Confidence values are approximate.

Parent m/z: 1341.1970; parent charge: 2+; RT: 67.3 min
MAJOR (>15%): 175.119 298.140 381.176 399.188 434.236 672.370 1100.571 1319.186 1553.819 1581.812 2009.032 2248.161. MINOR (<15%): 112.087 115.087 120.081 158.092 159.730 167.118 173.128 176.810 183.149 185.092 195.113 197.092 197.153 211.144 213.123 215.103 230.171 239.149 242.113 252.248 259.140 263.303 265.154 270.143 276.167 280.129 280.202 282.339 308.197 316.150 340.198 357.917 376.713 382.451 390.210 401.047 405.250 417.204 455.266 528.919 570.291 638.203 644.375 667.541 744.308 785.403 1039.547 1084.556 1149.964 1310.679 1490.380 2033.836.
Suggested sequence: [Acetyl]-ATTTVRPPPLTSTSEPPPLFDGTTR
Reliability: 90%
Other candidates: none
Modifications: acetylation on the N-terminus
Molecular formula: C118H189N31O40
Theoretical neutral mass: 2680.3708 Da
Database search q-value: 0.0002
Ions assigned: 175.119 (y1), 276.167 (y2), 434.236 (y4), 1100.571 (y10), 215.103 (b2), 316.150 (b3), 672.370 (b6), 1581.812 (b15), 2248.161 (b21), 158.092 (y1-NH3), 259.140 (y2-NH3), 197.092 (b2-H2O), 298.140 (b3-H2O), 399.188 (b4-H2O), 644.375 (a6), 1553.819 (a15), 167.118 (int(PP-CO)), 183.149 (int(PL-CO)), 195.113 (int(PP)), 211.144 (int(PL)), 308.197 (int(PPL)), 405.250 (int(PPPL)), 455.266 (int(PPLF)), 570.291 (int(PPLFD)), 112.087 (imm R-NH3), 120.081 (imm F)

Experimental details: The sample derives from Lathyrus oleraceus subsp. oleraceus. The proteins underwent trypsin digestion. The experiment used Q Exactive as its mass spectrometer.